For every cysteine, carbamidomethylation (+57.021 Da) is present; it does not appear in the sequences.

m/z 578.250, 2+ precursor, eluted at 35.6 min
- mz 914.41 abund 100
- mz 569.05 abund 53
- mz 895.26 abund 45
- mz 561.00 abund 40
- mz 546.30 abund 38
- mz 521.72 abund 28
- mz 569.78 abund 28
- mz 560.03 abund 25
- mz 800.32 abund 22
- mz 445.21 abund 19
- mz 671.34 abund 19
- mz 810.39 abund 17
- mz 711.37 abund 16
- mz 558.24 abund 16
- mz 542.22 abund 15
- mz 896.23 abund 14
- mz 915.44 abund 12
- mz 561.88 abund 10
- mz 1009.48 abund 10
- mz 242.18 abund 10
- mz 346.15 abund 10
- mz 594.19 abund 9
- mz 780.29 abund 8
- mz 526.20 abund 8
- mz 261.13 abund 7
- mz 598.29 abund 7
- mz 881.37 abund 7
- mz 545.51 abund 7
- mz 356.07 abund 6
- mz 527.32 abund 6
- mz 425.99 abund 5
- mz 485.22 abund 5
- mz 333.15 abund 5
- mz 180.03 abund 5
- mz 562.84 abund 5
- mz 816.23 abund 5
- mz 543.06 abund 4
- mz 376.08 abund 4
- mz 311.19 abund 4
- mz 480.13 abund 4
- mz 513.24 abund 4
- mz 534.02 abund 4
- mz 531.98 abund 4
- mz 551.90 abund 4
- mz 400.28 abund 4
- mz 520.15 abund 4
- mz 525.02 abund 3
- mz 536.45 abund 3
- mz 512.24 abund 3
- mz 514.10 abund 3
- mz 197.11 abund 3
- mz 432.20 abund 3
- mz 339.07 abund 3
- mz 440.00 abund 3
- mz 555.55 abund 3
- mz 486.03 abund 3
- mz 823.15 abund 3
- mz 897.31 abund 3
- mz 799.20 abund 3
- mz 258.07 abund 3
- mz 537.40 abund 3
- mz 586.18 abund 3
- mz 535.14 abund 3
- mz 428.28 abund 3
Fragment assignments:
b(2)	261.13
y(3)	333.15
b(3)	376.08
y(4)	480.13
y(8)++	521.72
p-H2O++	569.05
y(5)	594.19
y(6)	780.29
b(6)	823.15
y(7)	895.26
y(7) isotope	896.23
ID: LM(ox)DWNM(ox)SAR, very strong
Modifications: oxidation on M2 and oxidation on M6; Elemental formula: C47H74N14O16S2; Calculated monoisotopic mass: 1154.4849 Da; Protein's organism: Escherichia coli

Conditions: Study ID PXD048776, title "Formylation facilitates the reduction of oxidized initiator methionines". The sample is from Escherichia coli. Recorded for this sample: method: C18 nanoLC, Orbitrap Fusion Lumos, positive mode, DDA CID. The digestion used trypsin. Note that fragmentation was by CID. The fragment scans are low resolution (about ±0.5 m/z).